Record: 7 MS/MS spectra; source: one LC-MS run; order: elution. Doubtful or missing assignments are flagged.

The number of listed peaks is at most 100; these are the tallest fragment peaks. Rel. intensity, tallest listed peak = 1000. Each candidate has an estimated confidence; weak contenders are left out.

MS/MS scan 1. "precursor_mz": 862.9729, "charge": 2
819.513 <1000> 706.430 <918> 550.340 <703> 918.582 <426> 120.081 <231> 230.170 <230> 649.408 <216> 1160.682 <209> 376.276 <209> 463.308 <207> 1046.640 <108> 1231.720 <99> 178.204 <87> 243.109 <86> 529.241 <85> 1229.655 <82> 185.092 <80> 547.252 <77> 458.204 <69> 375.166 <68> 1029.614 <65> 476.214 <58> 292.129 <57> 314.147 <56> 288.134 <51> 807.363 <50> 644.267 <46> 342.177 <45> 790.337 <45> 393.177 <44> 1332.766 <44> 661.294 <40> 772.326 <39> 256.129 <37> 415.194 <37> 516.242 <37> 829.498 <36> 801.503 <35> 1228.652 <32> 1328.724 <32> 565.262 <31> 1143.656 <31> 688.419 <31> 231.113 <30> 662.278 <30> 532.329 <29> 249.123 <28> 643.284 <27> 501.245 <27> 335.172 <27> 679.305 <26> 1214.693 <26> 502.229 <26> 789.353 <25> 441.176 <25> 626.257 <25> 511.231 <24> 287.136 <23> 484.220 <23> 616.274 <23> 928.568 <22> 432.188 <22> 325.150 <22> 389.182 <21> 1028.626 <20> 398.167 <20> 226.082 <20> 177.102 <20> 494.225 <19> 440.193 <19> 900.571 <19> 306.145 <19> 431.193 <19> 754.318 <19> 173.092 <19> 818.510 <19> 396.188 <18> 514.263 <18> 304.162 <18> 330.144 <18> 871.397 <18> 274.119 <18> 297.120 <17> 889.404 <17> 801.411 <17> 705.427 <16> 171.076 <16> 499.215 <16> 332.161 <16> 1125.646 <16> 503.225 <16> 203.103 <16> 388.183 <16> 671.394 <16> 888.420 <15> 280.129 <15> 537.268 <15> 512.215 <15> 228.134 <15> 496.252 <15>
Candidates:
* SGFTTANQVLGVSSK[TMT6plex]	very high
Calculated mass: 1723.9308 Da
Precursor neutral mass: 1723.931 Da
Residues whose order the peaks leave open: S1-F3
Assignments: 819.51 y6 | 706.43 y5 | 550.34 y3 | 918.58 y7 | 120.08 imm. F | 230.17 whole tag | 649.41 y4 | 1160.68 y9 | 376.28 y1 | 463.31 y2 | 1046.64 y8 | 1231.72 y10 | 243.11 internal-NQ | 185.09 internal-TT-H2O | 547.25 b6-H2O | 375.17 b4-H2O | 1029.61 y8-NH3 | 476.21 b5-H2O | 292.13 b3 | 314.15 internal-ANQ | 288.13 internal-GFT-H2O | 807.36 b8 | 342.18 internal-NQV | 790.34 b8-NH3 | 393.18 b4 | 1332.77 y11 | 661.29 b7-H2O | 415.19 internal-TANQ | 801.50 y6-H2O | 565.26 b6 | 1143.66 y9-NH3 | 688.42 y5-H2O | 231.11 internal-FT-H2O | 662.28 b7-NH3 | 532.33 y3-H2O | 249.12 internal-FT | 679.31 b7 | 1214.69 y10-NH3 | 789.35 b8-H2O | 287.14 internal-TAN | 1028.63 y8-H2O | 494.23 b5 | 900.57 y7-H2O | 306.15 internal-GFT | 173.09 internal-TA | 274.12 b3-H2O | 889.40 b9-NH3 | 203.10 internal-TT | 388.18 internal-TTAN | 888.42 b9-H2O | 537.27 a6 | 228.13 internal-QV

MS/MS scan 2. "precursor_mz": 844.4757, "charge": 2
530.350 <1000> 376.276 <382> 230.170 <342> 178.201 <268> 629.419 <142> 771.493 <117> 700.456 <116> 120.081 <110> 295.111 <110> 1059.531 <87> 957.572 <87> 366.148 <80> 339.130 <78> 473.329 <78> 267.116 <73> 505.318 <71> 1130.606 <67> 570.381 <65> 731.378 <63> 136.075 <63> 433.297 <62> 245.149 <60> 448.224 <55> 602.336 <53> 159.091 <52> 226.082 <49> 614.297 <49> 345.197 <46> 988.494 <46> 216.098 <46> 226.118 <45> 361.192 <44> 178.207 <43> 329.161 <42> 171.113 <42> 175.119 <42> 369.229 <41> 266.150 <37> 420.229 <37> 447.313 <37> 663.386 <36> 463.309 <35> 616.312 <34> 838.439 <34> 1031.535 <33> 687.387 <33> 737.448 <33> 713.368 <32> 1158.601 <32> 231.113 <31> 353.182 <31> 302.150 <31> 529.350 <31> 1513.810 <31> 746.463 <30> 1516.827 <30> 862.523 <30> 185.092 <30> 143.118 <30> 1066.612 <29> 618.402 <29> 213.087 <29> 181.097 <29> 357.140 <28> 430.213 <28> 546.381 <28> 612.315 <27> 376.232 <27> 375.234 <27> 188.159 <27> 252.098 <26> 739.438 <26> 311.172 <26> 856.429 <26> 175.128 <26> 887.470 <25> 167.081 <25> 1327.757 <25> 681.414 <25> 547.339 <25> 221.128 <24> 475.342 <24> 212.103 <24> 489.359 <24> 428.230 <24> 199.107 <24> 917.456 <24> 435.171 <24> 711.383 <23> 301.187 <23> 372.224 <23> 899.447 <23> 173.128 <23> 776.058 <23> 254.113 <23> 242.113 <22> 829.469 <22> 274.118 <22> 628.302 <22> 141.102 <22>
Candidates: unknown
Precursor neutral mass: 1686.937 Da

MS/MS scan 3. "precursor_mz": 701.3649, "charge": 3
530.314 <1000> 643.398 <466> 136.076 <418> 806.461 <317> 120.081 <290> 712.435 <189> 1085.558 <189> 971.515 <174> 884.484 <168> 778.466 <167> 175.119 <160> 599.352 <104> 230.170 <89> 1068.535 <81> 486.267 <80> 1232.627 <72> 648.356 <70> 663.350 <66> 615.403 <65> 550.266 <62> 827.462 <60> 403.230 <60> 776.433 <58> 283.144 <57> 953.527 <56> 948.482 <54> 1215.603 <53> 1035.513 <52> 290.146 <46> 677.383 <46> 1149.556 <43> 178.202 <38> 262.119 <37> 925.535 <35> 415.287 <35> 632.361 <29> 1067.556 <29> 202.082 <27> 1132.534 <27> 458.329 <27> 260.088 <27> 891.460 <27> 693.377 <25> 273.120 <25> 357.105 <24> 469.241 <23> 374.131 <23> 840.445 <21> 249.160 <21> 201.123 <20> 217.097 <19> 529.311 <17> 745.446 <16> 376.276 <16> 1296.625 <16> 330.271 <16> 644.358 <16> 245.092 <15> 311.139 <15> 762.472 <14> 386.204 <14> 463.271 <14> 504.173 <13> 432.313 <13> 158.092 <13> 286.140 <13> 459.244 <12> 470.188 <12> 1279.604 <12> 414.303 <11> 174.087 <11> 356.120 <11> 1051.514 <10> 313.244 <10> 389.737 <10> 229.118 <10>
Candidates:
* K[TMT6plex]GDIYFNSGDLLM[Oxidation]IDR	high
Calculated mass: 2101.0717 Da
Precursor neutral mass: 2101.073 Da
Residues whose order the peaks leave open: K1-G2
Assignments: 530.31 b3 | 643.40 b4 | 136.08 imm. Y | 806.46 b5 | 120.08 imm. F | 712.44 y6-CH4SO | 1085.56 y10-CH4SO | 971.52 y9-CH4SO | 884.48 y8-CH4SO | 778.47 a5 | 175.12 y1 | 599.35 y5-CH4SO | 230.17 whole tag | 486.27 y4-CH4SO | 1232.63 y11-CH4SO | 663.35 y5 | 615.40 a4 | 550.27 y4 | 827.46 y7-CH4SO | 403.23 y3 | 776.43 y6 | 283.14 internal-YF-CO | 953.53 b6 | 948.48 y8 | 1035.51 y9 | 290.15 y2 | 1149.56 y10 | 262.12 internal-FN | 925.54 a6 | 415.29 b2 | 202.08 internal-NS | 1132.53 y10-NH3 | 260.09 internal-SGD | 891.46 y7 | 273.12 y2-NH3 | 374.13 internal-NSGD | 201.12 internal-DI-CO | 1296.63 y11 | 330.27 a1 | 311.14 internal-YF | 386.20 y3-NH3 | 158.09 y1-NH3 | 286.14 internal-GDI | 1279.60 y11-NH3 | 174.09 internal-NS-CO | 229.12 internal-DI

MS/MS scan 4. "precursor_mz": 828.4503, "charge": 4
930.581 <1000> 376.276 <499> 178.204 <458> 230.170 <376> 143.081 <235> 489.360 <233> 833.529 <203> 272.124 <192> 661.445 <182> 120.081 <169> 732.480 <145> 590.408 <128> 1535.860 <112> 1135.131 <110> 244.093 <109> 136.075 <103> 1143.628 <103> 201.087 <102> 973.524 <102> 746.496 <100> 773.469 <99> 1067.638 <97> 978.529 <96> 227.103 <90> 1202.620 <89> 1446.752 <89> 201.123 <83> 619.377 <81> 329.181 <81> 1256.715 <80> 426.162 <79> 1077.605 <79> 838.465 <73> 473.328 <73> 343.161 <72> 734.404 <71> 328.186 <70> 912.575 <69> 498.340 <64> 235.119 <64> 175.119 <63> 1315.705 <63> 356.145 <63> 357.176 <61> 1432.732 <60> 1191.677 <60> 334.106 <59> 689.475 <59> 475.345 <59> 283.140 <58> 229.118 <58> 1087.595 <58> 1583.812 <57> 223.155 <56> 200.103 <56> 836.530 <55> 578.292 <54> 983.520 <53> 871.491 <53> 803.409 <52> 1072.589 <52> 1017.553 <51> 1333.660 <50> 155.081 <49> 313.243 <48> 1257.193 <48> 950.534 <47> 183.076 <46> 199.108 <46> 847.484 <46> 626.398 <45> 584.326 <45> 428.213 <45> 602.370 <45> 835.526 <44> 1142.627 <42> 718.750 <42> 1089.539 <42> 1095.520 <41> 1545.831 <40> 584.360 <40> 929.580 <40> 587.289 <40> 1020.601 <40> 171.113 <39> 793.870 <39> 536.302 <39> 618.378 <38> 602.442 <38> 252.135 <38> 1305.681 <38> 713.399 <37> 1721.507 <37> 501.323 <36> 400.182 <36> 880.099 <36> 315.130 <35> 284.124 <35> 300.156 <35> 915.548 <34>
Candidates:
* AAEAGADLVMLDNFK[TMT6plex]PEELHPTAATLK[TMT6plex]	very high
Calculated mass: 3309.7685 Da
Precursor neutral mass: 3309.772 Da
Residues whose order the peaks leave open: A6-L8, F14-K15, P16-L19
Assignments: 930.58 y7 | 376.28 y1 | 230.17 whole tag | 143.08 b2 | 489.36 y2 | 833.53 y6 | 272.12 b3 | 661.45 y4 | 120.08 imm. F | 732.48 y5 | 590.41 y3 | 1535.86 y12 | 1135.13 y16++ | 244.09 internal-GAD | 201.09 internal-AE | 1067.64 y8 | 227.10 internal-PE | 201.12 internal-DL-CO | 619.38 internal-NFK[TMT6plex] | 838.47 y18+++ | 343.16 b4 | 734.40 internal-DNFK[TMT6plex] | 328.19 internal-DLV | 912.58 y7-H2O | 235.12 internal-HP | 356.15 internal-PEE | 357.18 internal-GADL | 1191.68 y17++ | 229.12 internal-DL | 200.10 internal-AGA | 871.49 y19+++ | 1257.19 y18++ | 183.08 internal-AE-H2O | 199.11 internal-PT | 718.75 y15+++ | 584.36 internal-K[TMT6plex]PE | 1020.60 y14++ | 171.11 internal-PT-CO | 713.40 internal-K[TMT6plex]PEE | 400.18 b5 | 315.13 internal-AGAD | 300.16 internal-ADL

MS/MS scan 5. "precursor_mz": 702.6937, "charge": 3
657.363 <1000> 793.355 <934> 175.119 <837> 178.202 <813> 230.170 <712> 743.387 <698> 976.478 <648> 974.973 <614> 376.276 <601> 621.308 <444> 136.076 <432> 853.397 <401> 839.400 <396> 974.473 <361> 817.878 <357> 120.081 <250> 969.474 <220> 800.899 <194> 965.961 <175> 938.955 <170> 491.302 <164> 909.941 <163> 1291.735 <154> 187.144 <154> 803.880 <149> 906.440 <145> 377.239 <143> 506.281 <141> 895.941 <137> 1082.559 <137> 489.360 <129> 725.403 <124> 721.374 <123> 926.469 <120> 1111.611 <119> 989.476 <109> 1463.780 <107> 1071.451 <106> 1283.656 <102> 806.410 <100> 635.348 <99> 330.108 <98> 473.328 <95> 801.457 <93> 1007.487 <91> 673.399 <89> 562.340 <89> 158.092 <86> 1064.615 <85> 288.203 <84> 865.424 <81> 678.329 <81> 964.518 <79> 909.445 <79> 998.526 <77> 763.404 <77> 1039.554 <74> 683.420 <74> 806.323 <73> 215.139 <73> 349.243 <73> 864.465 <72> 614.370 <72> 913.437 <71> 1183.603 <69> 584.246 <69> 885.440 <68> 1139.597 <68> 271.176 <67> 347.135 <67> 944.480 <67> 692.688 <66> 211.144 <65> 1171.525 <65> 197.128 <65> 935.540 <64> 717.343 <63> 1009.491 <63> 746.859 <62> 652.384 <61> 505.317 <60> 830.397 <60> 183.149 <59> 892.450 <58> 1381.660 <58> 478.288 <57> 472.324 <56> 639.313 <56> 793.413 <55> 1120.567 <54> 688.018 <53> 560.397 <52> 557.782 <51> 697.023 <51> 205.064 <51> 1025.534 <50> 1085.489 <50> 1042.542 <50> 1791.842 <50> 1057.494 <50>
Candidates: no reliable match
Precursor neutral mass: 2105.059 Da

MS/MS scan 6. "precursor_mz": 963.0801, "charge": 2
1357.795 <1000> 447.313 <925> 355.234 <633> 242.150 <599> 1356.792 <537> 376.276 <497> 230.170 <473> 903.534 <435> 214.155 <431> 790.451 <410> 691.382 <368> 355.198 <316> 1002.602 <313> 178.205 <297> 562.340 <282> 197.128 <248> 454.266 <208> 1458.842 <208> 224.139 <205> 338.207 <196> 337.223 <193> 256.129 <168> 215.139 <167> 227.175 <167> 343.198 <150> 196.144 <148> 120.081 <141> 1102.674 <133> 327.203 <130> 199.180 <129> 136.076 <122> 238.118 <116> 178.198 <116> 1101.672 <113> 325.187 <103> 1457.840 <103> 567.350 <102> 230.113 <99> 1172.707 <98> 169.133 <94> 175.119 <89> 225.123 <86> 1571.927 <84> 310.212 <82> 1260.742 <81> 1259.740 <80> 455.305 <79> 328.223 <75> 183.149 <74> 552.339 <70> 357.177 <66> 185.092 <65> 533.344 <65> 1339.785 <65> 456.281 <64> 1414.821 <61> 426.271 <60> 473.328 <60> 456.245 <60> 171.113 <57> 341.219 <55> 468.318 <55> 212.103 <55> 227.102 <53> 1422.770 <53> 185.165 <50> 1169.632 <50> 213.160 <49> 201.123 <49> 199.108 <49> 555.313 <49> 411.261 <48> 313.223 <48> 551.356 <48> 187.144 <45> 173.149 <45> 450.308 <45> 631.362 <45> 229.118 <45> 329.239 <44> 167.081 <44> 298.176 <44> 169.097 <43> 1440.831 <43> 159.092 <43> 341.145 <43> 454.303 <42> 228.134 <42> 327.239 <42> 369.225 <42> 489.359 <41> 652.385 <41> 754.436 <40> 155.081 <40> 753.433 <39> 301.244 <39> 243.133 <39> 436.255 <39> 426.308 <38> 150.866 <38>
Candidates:
* QLLLTPSAVVIVEDAK[TMT6plex]	very high
Calculated mass: 1924.1448 Da
Precursor neutral mass: 1924.146 Da
Residues whose order the peaks leave open: Q1-L2
Assignments: 447.31 y2 | 355.23 b3 | 242.15 b2 | 1356.79 y11 | 376.28 y1 | 230.17 whole tag | 903.53 y6 | 214.16 a2 | 790.45 y5 | 691.38 y4 | 355.20 internal-PSAV | 1002.60 y7 | 562.34 y3 | 197.13 internal-LT-H2O | 454.27 internal-PSAVV | 224.14 b2-H2O | 338.21 b3-NH3 | 337.22 b3-H2O | 256.13 internal-PSA | 215.14 internal-LT | 227.18 internal-LL | 1102.67 y8 13C | 199.18 internal-LL-CO | 238.12 internal-PSA-H2O | 1101.67 y8 | 1457.84 y12 | 567.35 internal-PSAVVI | 1172.71 y9 | 225.12 b2-NH3 | 310.21 internal-LLT-H2O | 1260.74 y10 13C | 1259.74 y10 | 328.22 internal-LLT | 552.34 b5-NH3 | 357.18 internal-TPSA | 185.09 internal-PS | 171.11 internal-AV | 468.32 b4 | 185.17 internal-VI-CO | 213.16 internal-VI | 201.12 internal-VE-CO | 199.11 internal-TP | 551.36 b5-H2O | 187.14 internal-LT-CO | 450.31 b4-H2O | 229.12 internal-VE | 167.08 internal-PS-H2O | 327.24 a3

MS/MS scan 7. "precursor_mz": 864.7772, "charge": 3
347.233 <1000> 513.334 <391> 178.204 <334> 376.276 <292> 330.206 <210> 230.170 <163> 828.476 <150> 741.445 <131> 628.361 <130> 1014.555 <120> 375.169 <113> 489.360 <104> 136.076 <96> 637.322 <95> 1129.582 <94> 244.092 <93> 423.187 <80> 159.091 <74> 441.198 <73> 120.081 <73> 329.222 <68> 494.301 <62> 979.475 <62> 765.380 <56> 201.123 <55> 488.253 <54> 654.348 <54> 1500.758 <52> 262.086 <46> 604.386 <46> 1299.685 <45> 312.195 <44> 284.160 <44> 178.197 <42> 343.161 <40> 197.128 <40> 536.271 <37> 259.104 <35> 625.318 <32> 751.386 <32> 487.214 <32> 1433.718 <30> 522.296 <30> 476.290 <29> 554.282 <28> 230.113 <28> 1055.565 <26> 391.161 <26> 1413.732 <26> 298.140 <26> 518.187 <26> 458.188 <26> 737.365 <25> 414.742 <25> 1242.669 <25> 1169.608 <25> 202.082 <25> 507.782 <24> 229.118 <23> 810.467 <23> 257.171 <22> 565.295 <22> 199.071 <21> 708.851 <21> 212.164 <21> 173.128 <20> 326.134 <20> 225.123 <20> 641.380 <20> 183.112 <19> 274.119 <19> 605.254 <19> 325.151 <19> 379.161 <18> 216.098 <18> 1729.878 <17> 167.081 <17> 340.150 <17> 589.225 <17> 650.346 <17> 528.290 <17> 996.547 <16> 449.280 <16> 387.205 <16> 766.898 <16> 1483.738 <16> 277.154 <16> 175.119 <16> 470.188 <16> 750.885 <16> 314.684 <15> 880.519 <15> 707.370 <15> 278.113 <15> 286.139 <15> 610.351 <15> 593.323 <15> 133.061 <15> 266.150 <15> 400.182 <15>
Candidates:
* [TMT6plex]-YFD[Dehydrated]QVDISNGLDWSLDHK[TMT6plex]	moderate
Precursor neutral mass: 2591.310 Da
Assignments: 513.33 y2 | 376.28 y1 | 230.17 whole tag | 828.48 y5 | 741.45 y4 | 628.36 y3 | 1014.56 y6 | 136.08 imm. Y | 637.32 b3 | 1129.58 y7 | 159.09 imm. W | 120.08 imm. F | 979.48 b6 | 765.38 b4 | 1500.76 y11 | 1299.69 y9 | 343.16 internal-QVD | 259.10 internal-SNG | 522.30 b2-H2O | 1413.73 y10 | 414.74 y5++ | 1242.67 y8 | 507.78 y6++ | 810.47 y5-H2O | 257.17 y2++ | 565.30 y7++ | 325.15 internal-D[Dehydrated]QV | 650.35 y9++ | 996.55 y6-H2O | 387.21 internal-WSL | 1483.74 y11-NH3 | 750.89 y11++ | 314.68 y3++ | 707.37 y10++ | 286.14 internal-GLD | 610.35 y3-H2O | 400.18 internal-NGLD

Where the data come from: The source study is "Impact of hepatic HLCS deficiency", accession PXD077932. Organism: Mus musculus. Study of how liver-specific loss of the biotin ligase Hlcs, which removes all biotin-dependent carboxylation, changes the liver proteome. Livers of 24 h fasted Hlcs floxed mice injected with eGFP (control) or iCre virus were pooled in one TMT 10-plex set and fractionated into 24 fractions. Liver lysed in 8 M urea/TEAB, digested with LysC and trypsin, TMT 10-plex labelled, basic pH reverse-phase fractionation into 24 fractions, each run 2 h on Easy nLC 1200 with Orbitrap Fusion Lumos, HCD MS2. Proteolytic enzyme: trypsin. Instrument: Orbitrap Fusion Lumos; fragmentation: HCD.